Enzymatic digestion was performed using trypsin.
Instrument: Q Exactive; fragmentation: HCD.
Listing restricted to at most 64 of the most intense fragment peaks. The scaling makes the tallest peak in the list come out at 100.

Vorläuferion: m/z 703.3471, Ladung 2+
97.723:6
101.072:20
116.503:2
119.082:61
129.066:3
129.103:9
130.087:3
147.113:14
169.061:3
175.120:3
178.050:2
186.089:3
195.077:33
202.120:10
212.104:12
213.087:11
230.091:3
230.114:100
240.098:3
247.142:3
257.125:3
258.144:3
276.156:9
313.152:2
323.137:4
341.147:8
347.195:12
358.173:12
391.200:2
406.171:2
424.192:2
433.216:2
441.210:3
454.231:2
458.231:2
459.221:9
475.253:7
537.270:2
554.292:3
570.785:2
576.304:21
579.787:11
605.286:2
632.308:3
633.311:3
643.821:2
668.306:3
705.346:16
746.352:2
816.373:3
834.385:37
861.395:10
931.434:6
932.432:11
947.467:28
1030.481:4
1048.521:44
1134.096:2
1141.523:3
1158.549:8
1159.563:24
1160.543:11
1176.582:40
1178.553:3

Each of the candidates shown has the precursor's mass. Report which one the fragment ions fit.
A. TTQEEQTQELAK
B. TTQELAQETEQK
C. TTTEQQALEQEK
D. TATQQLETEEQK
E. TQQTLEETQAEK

Answer: E
Matches among the b and y ions: 1 for A, 1 for B, 2 for C, 1 for D and 14 for E.

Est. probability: 99%
Peaks accounted for: b2+ 230.114; y9+ 1048.521; y10+ 1176.582; y7+ 834.385; y8+ 947.467; y10-NH3+ 1159.563; y5+ 576.304; immonium Q 101.072; y6+ 705.346; y1+ 147.113; y3+ 347.195; b3+ 358.173; b2-H2O+ 212.104; b2-NH3+ 213.087; y10-H2O++ 579.787; a2+ 202.120; b4+ 459.221; y2+ 276.156; y1-H2O+ 129.103; b3-NH3+ 341.147; y4+ 475.253; b8+ 931.434; b4-H2O+ 441.210; y2-H2O+ 258.144; y7-H2O+ 816.373; b5-H2O+ 554.292; int. QQ 257.125; y1-NH3+ 130.087; y4-NH3+ 458.231; y11-H2O++ 643.821